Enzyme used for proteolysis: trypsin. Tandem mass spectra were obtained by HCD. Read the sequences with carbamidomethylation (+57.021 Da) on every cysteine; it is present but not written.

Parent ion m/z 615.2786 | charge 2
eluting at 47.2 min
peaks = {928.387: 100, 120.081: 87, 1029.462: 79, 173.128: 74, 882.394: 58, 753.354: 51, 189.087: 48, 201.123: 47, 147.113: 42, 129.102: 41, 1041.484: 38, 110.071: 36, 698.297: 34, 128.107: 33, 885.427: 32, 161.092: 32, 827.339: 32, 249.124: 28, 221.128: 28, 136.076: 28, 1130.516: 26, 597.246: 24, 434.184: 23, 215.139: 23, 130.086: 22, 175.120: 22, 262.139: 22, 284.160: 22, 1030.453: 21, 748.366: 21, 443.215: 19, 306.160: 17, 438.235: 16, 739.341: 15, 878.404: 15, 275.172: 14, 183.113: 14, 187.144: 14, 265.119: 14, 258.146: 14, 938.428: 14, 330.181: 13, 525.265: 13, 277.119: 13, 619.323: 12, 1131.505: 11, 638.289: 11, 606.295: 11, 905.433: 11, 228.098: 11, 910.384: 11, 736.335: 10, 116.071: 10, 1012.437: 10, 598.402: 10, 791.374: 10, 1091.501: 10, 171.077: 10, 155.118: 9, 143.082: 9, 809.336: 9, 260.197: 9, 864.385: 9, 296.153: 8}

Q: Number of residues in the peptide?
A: The peptide has 11 residues.

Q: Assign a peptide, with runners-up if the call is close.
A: TSITETYGDDK
Confidence in the match: 99%
Runners-up: none in contention

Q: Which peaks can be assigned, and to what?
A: y1-H2O = 129.102; y1-NH3 = 130.086; immonium Y = 136.076; y1 = 147.113; a2 = 161.092; b2-H2O = 171.077; b2 = 189.087; y2 = 262.139; b3-H2O = 284.160; y4 = 434.184; y5 = 597.246; y6 = 698.297; y7-H2O = 809.336; y7 = 827.339; y8-H2O = 910.384; y8 = 928.387

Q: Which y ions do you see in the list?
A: y1, y2, y4, y5, y6, y7 and y8.

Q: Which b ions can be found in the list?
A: b2.

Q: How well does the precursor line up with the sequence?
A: Error -2.7 ppm vs. calculated m/z 615.2802.